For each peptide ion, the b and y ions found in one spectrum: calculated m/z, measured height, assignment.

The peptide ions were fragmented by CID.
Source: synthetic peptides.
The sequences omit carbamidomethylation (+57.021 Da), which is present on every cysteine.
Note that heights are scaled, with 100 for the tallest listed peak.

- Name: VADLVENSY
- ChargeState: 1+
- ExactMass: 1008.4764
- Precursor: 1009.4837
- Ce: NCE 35
286.140:1.0 <b3>
383.156:3.0 <y3>
399.224:17.0 <b4>
498.292:41.0 <b5>
512.199:11.0 <y4>
611.267:11.0 <y5>
627.335:41.0 <b6>
724.351:46.0 <y6>
741.378:43.0 <b7>
828.410:100.0 <b8>
839.378:8.0 <y7>
//

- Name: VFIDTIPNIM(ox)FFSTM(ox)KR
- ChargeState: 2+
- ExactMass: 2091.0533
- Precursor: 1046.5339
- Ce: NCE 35
360.228:1.3 <b3>
475.255:2.7 <b4>
576.303:6.7 <b5>
638.329:4.0 <y5>
689.387:10.7 <b6>
702.344:20.0 <y11++>
758.886:4.0 <y12++>
785.397:4.0 <y6>
786.440:2.7 <b7>
809.410:16.0 <y13++>
866.923:5.3 <y14++>
900.483:2.7 <b8>
923.466:6.7 <y15++>
932.466:5.3 <y7>
959.478:2.7 <b16++>
997.000:6.7 <y16++>
1013.567:6.7 <b9>
1079.501:6.7 <y8>
1192.585:2.7 <y9>
1306.628:4.0 <y10>
1307.670:2.7 <b11>
1403.681:100.0 <y11>
1516.765:2.7 <y12>
//

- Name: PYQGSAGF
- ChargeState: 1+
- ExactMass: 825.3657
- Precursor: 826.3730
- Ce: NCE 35
261.123:11.9 <b2>
381.177:1.5 <y4>
389.182:100.0 <b3>
438.198:3.0 <y5>
446.203:31.3 <b4>
533.235:35.8 <b5>
566.257:73.1 <y6>
604.273:65.7 <b6>
661.294:40.3 <b7>
729.320:14.9 <y7>
//

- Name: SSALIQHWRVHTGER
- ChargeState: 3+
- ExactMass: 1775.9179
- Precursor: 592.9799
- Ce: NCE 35
175.071:3.0 <b2>
231.619:1.0 <y4++>
246.108:8.0 <b3>
359.193:11.0 <b4>
361.183:3.0 <y3>
427.733:12.0 <y7++>
462.231:6.0 <y4>
472.277:6.0 <b5>
520.773:24.0 <y8++>
540.291:11.0 <b9++>
589.825:2.0 <b10++>
599.290:4.0 <y5>
600.335:2.0 <b6>
653.332:78.0 <y10++>
658.355:7.0 <b11++>
698.358:6.0 <y6>
708.878:4.0 <b12++>
709.874:100.0 <y11++>
737.394:8.0 <b7>
766.416:44.0 <y12++>
801.934:62.0 <y13++>
845.450:5.0 <y14++>
923.473:3.0 <b8>
//

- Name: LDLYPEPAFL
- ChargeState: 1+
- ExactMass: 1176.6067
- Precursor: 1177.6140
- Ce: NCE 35
447.260:40.0 <y4>
505.266:6.0 <b4>
673.356:100.0 <y6>
731.361:17.0 <b6>
836.419:20.0 <y7>
899.451:16.0 <b8>
949.503:4.0 <y8>
1046.519:47.0 <b9>
1064.530:4.0 <y9>
//

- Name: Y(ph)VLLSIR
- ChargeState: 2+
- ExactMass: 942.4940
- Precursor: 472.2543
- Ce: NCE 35
175.119:10.0 <y1>
288.203:17.0 <y2>
343.105:40.0 <b2>
350.739:3.0 <y6++>
375.235:100.0 <y3>
456.189:58.0 <b3>
488.319:67.0 <y4>
569.273:56.0 <b4>
601.403:76.0 <y5>
656.305:9.0 <b5>
700.472:1.0 <y6>
769.390:11.0 <b6>
//

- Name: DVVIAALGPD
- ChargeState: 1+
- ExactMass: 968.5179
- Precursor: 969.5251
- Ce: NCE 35
472.240:3.0 <y5>
498.292:3.0 <b5>
543.277:2.0 <y6>
569.329:25.0 <b6>
656.361:3.0 <y7>
682.413:44.0 <b7>
739.435:100.0 <b8>
836.488:6.0 <b9>
854.498:1.0 <y9>
//

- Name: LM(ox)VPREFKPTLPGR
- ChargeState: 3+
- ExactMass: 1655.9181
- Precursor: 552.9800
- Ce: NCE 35
175.119:4.1 <y1>
261.127:16.3 <b2>
272.166:1.0 <y5++>
320.692:46.9 <y6++>
329.193:16.3 <y3>
360.195:9.2 <b3>
371.699:3.1 <b6++>
384.740:3.1 <y7++>
442.277:13.3 <y4>
445.234:4.1 <b7++>
457.248:3.1 <b4>
458.274:18.4 <y8++>
509.281:25.5 <b8++>
522.795:11.2 <y9++>
543.325:37.7 <y5>
600.846:3.1 <y10++>
608.331:4.1 <b10++>
613.349:2.0 <b5>
640.378:100.0 <y6>
649.372:33.7 <y11++>
664.873:3.1 <b11++>
698.907:37.7 <y12++>
713.400:5.1 <b12++>
741.911:2.0 <b13++>
742.392:23.5 <b6>
768.473:3.1 <y7>
772.424:10.2 <y13++>
889.460:13.3 <b7>
1017.555:25.5 <b8>
//

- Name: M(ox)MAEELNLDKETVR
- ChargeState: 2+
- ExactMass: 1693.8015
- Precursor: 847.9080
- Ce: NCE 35
279.083:16.7 <b2>
350.120:16.7 <b3>
375.235:25.0 <y3>
430.745:8.3 <y7++>
504.278:25.0 <y4>
544.309:25.0 <y9++>
608.205:16.7 <b5>
632.373:100.0 <y5>
673.352:16.7 <y11++>
708.870:33.3 <y12++>
711.318:8.3 <b12++>
721.290:8.3 <b6>
747.400:33.3 <y6>
774.390:41.7 <y13++>
835.332:25.0 <b7>
860.484:25.0 <y7>
974.527:58.3 <y8>
1063.443:25.0 <b9>
1087.611:58.3 <y9>
1216.653:33.3 <y10>
1345.696:16.7 <y11>
1416.733:8.3 <y12>
1520.697:8.3 <b13>
//

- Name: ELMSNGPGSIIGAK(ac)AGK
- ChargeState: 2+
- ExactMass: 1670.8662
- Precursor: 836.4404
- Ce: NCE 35
243.134:2.0 <b2>
275.171:14.0 <y3>
374.174:4.0 <b3>
400.255:1.0 <y8++>
443.771:4.0 <y9++>
445.277:33.0 <y4>
461.206:4.0 <b4>
472.282:2.0 <y10++>
516.314:12.0 <y5>
520.809:4.0 <y11++>
549.319:10.0 <y12++>
573.336:100.0 <y6>
575.249:7.0 <b5>
606.341:5.0 <y13++>
632.271:9.0 <b6>
649.857:26.0 <y14++>
686.420:58.0 <y7>
699.358:3.0 <b14++>
715.377:38.0 <y15++>
729.324:8.0 <b7>
763.388:3.0 <b16++>
771.919:20.0 <y16++>
786.345:4.0 <b8>
799.504:27.0 <y8>
873.377:5.0 <b9>
886.536:11.0 <y9>
943.557:5.0 <y10>
986.461:9.0 <b10>
1040.610:62.0 <y11>
1097.631:55.0 <y12>
1099.545:21.0 <b11>
1156.567:3.0 <b12>
1211.674:17.0 <y13>
1227.604:10.0 <b13>
1298.706:24.0 <y14>
1397.709:17.0 <b14>
1429.747:3.0 <y15>
1468.746:10.0 <b15>
1525.768:7.0 <b16>
1542.831:3.0 <y16>
//